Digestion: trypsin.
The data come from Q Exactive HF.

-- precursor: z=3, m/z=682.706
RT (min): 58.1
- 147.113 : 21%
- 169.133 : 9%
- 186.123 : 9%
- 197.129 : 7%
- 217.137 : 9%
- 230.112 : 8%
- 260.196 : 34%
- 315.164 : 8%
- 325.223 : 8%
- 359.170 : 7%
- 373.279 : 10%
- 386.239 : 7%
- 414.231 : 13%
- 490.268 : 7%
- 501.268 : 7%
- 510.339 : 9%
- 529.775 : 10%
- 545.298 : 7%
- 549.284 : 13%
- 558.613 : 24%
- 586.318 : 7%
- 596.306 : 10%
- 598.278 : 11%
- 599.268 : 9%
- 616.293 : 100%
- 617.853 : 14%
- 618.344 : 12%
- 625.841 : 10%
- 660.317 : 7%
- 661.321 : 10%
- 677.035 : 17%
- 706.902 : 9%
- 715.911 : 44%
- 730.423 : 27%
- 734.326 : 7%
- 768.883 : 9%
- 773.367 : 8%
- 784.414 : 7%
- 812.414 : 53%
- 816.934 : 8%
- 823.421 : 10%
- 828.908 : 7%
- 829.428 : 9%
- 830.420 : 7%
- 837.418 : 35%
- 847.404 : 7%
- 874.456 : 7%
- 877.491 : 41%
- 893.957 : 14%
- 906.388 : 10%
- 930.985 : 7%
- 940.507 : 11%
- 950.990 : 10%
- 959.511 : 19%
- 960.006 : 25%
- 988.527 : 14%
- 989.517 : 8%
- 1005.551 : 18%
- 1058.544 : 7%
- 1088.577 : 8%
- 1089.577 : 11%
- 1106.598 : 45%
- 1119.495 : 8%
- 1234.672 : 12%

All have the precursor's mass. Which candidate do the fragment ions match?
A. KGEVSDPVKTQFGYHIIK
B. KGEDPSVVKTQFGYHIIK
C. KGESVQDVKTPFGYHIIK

(A)
The b and y ions that match come to 23 for A, 19 for B and 14 for C.

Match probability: 99%
Assignments: y1 = 147.113, PV-CO internal = 169.133, b2 = 186.123, PV internal = 197.129, TQ internal = 230.112, y2 = 260.196, b3 = 315.164, PVK internal = 325.223, y3 = 373.279, a4 = 386.239, b4 = 414.231, b5 = 501.268, y4 = 510.339, b6-H2O = 598.278, b6-NH3 = 599.268, b6 = 616.293, y10 2+ = 617.853, precursor-NH3 3+ = 677.035, y12-H2O 2+ = 706.902, y12 2+ = 715.911, y6 = 730.423, b14 2+ = 768.883, a8 = 784.414, b8 = 812.414, y14 2+ = 816.934, b15-NH3 2+ = 828.908, b15 2+ = 837.418, y7 = 877.491, b16 2+ = 893.957, y16 2+ = 930.985, b9 = 940.507, y17-NH3 2+ = 950.990, y17 2+ = 959.511, y17 2+ isotope = 960.006, y8-NH3 = 988.527, y8 = 1005.551, y9-H2O = 1088.577, y9-NH3 = 1089.577, y9 = 1106.598